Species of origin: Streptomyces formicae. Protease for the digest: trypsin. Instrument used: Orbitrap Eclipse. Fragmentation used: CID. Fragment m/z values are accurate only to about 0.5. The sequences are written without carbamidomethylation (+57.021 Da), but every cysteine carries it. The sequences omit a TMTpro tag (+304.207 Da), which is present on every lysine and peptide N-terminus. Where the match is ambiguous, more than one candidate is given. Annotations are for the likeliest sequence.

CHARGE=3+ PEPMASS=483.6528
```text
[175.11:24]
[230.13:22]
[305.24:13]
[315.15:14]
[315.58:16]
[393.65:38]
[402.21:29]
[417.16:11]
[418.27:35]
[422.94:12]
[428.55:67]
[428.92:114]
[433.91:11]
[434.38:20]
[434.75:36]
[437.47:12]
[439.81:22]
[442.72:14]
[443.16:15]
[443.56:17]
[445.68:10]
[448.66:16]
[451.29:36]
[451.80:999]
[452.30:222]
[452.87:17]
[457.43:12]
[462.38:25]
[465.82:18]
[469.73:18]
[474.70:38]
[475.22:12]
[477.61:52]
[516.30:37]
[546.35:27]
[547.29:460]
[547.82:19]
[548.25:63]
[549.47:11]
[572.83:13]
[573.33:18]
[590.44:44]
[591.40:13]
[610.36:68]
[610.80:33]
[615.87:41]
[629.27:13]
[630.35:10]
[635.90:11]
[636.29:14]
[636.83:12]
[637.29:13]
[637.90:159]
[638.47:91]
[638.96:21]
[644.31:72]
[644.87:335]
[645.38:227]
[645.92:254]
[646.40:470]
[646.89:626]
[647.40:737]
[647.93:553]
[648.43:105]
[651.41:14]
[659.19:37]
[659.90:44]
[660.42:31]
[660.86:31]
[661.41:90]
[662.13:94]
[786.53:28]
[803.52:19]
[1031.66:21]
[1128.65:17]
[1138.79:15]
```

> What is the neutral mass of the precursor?
Neutral mass = 3 × (m/z − 1.00728) = 1447.937 Da.

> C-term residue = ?
Arginine, R.

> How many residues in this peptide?
Its length is 7 residues.

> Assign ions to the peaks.
y1 (175.11); y4²⁺ (402.21); y5²⁺ (451.80); y6 (1031.66); y6²⁺ (516.30); b1 (418.27); b2 (547.29); b3 (646.40); b6²⁺ (637.90); y2-NH3 (590.44); y4-NH3 (786.53); y2-NH3 13C (591.40)

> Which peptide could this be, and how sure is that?
IEVPVKR - 0.95